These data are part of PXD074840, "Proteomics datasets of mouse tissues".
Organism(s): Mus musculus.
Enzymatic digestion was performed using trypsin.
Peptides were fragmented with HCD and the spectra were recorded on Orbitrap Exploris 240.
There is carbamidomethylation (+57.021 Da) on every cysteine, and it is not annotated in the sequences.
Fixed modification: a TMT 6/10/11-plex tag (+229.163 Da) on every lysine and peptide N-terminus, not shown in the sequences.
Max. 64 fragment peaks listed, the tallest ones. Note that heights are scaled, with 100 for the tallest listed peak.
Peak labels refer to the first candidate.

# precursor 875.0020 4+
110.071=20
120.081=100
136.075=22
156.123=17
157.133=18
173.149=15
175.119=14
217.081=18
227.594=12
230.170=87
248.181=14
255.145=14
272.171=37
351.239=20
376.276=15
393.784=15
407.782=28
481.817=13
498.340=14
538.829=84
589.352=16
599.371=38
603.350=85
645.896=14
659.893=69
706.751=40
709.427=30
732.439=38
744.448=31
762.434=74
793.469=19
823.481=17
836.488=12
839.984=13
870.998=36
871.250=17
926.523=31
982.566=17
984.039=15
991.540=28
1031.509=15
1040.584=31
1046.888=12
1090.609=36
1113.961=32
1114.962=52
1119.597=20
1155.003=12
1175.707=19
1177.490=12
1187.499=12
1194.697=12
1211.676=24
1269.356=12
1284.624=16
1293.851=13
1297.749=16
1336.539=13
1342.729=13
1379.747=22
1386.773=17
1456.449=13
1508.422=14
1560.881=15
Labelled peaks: 120.08 [imm F], 175.12 [y1], 230.17 [whole tag], 255.15 [y2-NH3], 272.17 [y2], 351.24 [b2++], 407.78 [b3++], 498.34 [y4], 538.83 [b5++], 603.35 [b6++], 659.89 [b7++], 706.75 [b12+++], 709.43 [b8++], 732.44 [y6], 744.45 [b13+++], 793.47 [b14+++], 823.48 [b10++], 926.52 [y13++], 984.04 [y14++], 991.54 [y8], 1040.58 [y15++], 1119.60 [y9], 1379.75 [y11]
Rank 1: KNLFDELVLDKDLFQCVSFIIPR
Assignment confidence: very strong
Could also be: n/a
PTMs: only the fixed ones | Formula: C154[13C]12H265N34[15N]3O42S | Calculated monoisotopic mass: 3495.9772 Da | Share of listed intensity explained: 52% | Cleavages seen: 16 of 22 | From protein: Murinoglobulin-1 (Mug1, P28665) | Organism: Mus musculus | Observed mass: 3495.979 Da